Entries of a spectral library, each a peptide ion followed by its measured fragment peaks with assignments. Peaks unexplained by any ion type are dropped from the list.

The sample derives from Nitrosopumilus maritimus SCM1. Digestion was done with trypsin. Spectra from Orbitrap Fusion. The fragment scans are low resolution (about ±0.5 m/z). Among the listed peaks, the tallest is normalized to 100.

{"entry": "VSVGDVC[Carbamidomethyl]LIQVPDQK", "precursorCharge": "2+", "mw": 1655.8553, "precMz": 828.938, "peak_list": [[159.1, 6, "a(2)"], [169.1, 3, "b(2)-H2O"], [187.2, 12, "b(2)"], [257.2, 6, "y(2)-H2O"], [258.2, 9, "a(3) or y(2)-NH3"], [268.2, 10, "b(3)-H2O"], [275.2, 16, "y(2)"], [343.2, 5, "b(4)"], [373.2, 4, "y(3)-NH3"], [390.3, 4, "y(3)"], [430.3, 3, "a(5)"], [440.3, 15, "b(5)-H2O"], [458.3, 10, "b(5)"], [469.3, 6, "y(4)-H2O"], [487.3, 100, "y(4)"], [488.3, 14, "y(4) 13C"], [529.4, 3, "a(6)"], [539.3, 6, "b(6)-H2O"], [557.3, 3, "b(6)"], [586.4, 24, "y(5)"], [587.4, 4, "y(5) 13C"], [600.3, 3, "y(10)++"], [696.4, 5, "y(6)-H2O"], [697.4, 8, "y(6)-NH3"], [714.4, 24, "y(6)"], [715.4, 4, "y(6) 13C"], [812.4, 3, "b(8)-H2O"], [925.5, 3, "b(9)-H2O"], [940.6, 17, "y(8)"], [941.6, 5, "y(8) 13C"], [943.6, 3, "b(9)"], [1053.6, 4, "b(10)-H2O"], [1071.6, 6, "b(10)"], [1072.6, 3, "b(10) 13C"], [1083.6, 3, "y(9)-NH3"], [1100.7, 37, "y(9)"], [1101.6, 15, "y(9) 13C"], [1170.7, 4, "b(11)"], [1199.7, 9, "y(10)"], [1200.7, 5, "y(10) 13C"], [1314.7, 7, "y(11)"], [1315.7, 3, "y(11) 13C"], [1371.7, 19, "y(12)"], [1372.8, 10, "y(12) 13C"], [1470.8, 4, "y(13)"]]}
How sure: 0.99

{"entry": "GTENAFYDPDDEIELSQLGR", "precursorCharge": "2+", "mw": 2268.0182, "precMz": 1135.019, "peak_list": [[232.1, 24, "y(2)"], [270.1, 10, "b(3)-H2O"], [345.2, 22, "y(3)"], [385.1, 13, "b(4)-NH3"], [402.2, 11, "b(4)"], [445.2, 10, "a(5)"], [455.2, 14, "b(5)-H2O"], [456.2, 38, "b(5)-NH3"], [473.2, 50, "b(5) or y(4)"], [560.4, 41, "y(5)"], [602.3, 12, "b(6)-H2O"], [603.3, 23, "b(6)-NH3"], [620.3, 21, "b(6)"], [673.4, 22, "y(6)"], [766.4, 12, "b(7)-NH3"], [783.4, 12, "b(7)"], [784.4, 17, "y(7)-H2O"], [802.5, 24, "y(7)"], [881.4, 13, "b(8)-NH3"], [882.4, 9, "b(8)-NH3 13C"], [898.4, 10, "b(8)"], [915.6, 10, "y(8)"], [1044.7, 15, "y(9)"], [1159.6, 12, "y(10)"], [1371.7, 100, "y(12)"], [1486.8, 37, "y(13)"], [1649.8, 14, "y(14)"]]}
How sure: 0.98

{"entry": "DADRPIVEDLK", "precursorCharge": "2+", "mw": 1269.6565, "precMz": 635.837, "peak_list": [[129.1, 34, "y(1)-H2O"], [147.1, 33, "y(1)"], [159.1, 7, "a(2)"], [187.1, 5, "b(2)"], [242.2, 10, "y(2)-H2O"], [260.3, 54, "y(2)"], [375.3, 9, "y(3)"], [458.3, 8, "b(4)"], [485.3, 10, "y(8)++"], [504.4, 8, "y(4)"], [578.4, 13, "y(10)++"], [626.9, 9, "prec-H2O++"], [668.4, 6, "b(6)"], [767.5, 10, "b(7)"], [813.5, 8, "y(7)"], [896.5, 18, "b(8)"], [897.5, 12, "b(8) 13C"], [1011.6, 100, "b(9)"], [1012.5, 46, "b(9) 13C"], [1124.7, 13, "b(10)"]]}
How sure: 0.99